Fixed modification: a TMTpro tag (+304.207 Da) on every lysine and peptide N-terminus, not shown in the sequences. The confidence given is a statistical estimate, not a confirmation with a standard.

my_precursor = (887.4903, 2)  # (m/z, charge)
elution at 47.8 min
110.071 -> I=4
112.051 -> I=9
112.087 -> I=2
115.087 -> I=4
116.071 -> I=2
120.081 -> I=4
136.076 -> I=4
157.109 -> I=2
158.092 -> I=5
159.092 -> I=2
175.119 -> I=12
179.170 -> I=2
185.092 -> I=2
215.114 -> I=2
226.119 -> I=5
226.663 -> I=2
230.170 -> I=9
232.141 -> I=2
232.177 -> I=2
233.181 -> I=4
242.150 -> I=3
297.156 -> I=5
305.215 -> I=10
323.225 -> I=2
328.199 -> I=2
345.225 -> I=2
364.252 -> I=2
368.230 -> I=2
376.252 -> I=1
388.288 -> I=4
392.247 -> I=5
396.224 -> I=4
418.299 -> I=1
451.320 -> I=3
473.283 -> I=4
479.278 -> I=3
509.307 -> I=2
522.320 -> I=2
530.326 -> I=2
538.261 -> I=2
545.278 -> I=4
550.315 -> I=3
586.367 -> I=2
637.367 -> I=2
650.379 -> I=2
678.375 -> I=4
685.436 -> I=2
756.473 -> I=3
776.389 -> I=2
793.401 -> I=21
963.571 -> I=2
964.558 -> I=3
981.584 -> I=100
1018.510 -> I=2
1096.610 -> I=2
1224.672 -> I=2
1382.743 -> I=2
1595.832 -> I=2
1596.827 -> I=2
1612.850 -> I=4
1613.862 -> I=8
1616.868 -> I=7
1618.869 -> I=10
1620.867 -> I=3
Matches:
1) SSAQDPQAVLGALGR (confidence 0.99)
PTMs: only the fixed ones; Formula: C69[13C]7H129N21[15N]2O25; Calculated monoisotopic mass: 1772.9706 Da; Mass error: -2.5 ppm; Backbone bonds with an ion: 12 of 14; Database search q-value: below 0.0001; Source protein: Valine--tRNA ligase (VARS1, P26640); Location: 123-137; Species: Homo sapiens; Measured neutral mass: 1772.966 Da; Residues whose order the peaks leave open: P6-Q7, G11-A12
Identified fragments: y1 (175.119), y2 (232.141), y3 (345.225), y5 (473.283), y6 (586.367), y7 (685.436), y8 (756.473), y10 (981.584), y11 (1096.610), y12 (1224.672), y14 (1382.743), b1 (392.247), b2 (479.278), b3 (550.315), b4 (678.375), b5 (793.401), b7 (1018.510), y1-H2O (157.109), y1-NH3 (158.092), y2-NH3 (215.114), y3-NH3 (328.199), y10-NH3 (964.558), a1 (364.252), a3 (522.320), a4 (650.379), int. PQ (226.119), int. LGA (242.150), int. PQA (297.156), int. PQAV (396.224), int. PQAVL (509.307), imm R-NH3 (112.087), intact tag (305.215)

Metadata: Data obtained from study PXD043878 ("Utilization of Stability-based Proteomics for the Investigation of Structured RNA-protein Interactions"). Derived from Homo sapiens. Experimental condition: strain: LNCaP; material: nuclear lysate. Protease: trypsin. The mass spectrometer used was Orbitrap Exploris 480, with HCD as the fragmentation method.